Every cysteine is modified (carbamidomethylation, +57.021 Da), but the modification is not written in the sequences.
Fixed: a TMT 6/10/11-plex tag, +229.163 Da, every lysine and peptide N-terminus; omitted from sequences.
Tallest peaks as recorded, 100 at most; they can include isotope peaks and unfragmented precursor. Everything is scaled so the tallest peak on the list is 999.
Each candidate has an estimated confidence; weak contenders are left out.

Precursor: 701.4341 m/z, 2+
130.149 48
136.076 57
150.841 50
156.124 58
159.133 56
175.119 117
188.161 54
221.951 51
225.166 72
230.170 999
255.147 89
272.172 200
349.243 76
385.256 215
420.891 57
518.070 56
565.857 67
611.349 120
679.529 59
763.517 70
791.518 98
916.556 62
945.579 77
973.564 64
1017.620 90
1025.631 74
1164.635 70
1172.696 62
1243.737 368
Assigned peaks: 175.119 (y_1 +R); 272.172 (y_2 +P); 385.256 (y_3 +L); 611.349 (y_5 +PE); 1025.631 (y_7 +GK); 791.518 (b_3 +FGK); 1017.620 (b_5 +PE); 565.857 (b_6++ +L); 255.147 (y_2-NH3); 349.243 (a_1); 763.517 (a_3); 230.170 (tag ion)
Best hit: FGKPELPR
Confidence: firm
Mods: only the fixed ones; Molecular formula: C60[13C]8H110N14[15N]2O15; Calculated mass: 1400.8546 Da; Error: -0.7 ppm; Bonds covered: 5 of 7; Protein's organism: Homo sapiens

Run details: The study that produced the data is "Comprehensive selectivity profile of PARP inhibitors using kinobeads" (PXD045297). Sample organism: Homo sapiens. Conditions of this sample: material: lysate mix of HEK293, K-562, HepG2 cells and placenta; method: kinobeads pull-down, TMT labelled. Proteins were proteolysed with trypsin.